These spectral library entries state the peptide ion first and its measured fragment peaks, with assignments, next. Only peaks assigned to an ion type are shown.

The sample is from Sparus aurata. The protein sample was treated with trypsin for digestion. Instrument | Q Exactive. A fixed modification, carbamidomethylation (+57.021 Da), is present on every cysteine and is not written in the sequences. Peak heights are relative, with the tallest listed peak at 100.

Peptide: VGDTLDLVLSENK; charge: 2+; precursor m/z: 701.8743
(102.0548;41) E immonium
(129.1017;100) a2
(130.0858;31) y1-NH3
(147.1122;52) y1
(157.0963;32) b2
(244.1277;12) a3
(261.1544;43) y2
(272.1224;31) b3
(274.1020;10) internal GDT
(328.1846;17) internal DLV
(355.1591;18) b4-H2O
(372.1873;9) y3-H2O
(373.1700;24) b4
(477.2283;55) y4
(590.3112;57) y5
(689.3782;36) y6
(696.3568;9) b7-H2O
(802.4635;29) y7
(917.4877;63) y8
(1030.5729;25) y9
(1303.6593;22) y12
ID confidence: high

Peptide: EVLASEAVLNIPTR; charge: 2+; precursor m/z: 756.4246
(201.1232;49) a2
(284.1957;37) internal VLA
(373.2178;64) y3
(713.4287;49) y6
(812.4917;52) y7
(883.5328;61) y8
(1012.5718;51) y9
(1099.6040;100) y10
(1170.6354;64) y11
ID confidence: high

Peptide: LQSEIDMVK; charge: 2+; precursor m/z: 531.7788
(84.0445;4) E-H2O immonium
(84.0809;12) K-NH3 immonium
(86.0966;100) L/I immonium
(88.0394;2) D immonium
(101.0709;4) Q immonium
(102.0548;4) E immonium
(104.0526;3) M immonium
(129.1017;14) y1-H2O
(130.0856;11) y1-NH3
(147.1120;20) y1
(199.0706;1) internal SE-H2O
(201.1222;2) internal ID-CO
(214.1536;2) a2
(216.0967;2) internal QS
(217.0806;4) internal SE
(225.1220;11) b2-NH3
(229.1174;2) internal ID
(242.1484;15) b2
(246.1797;5) y2
(247.0730;2) internal DM
(330.1641;1) internal SEI
(360.1563;2) internal IDM
(377.2193;6) y3
(445.1904;7) internal SEID
(466.2287;8) y8-H2O++
(492.2459;8) y4
(605.3293;5) y5
(734.3719;3) y6
(821.4019;27) y7
(932.4302;5) y8-NH3
(949.4598;1) y8
ID confidence: high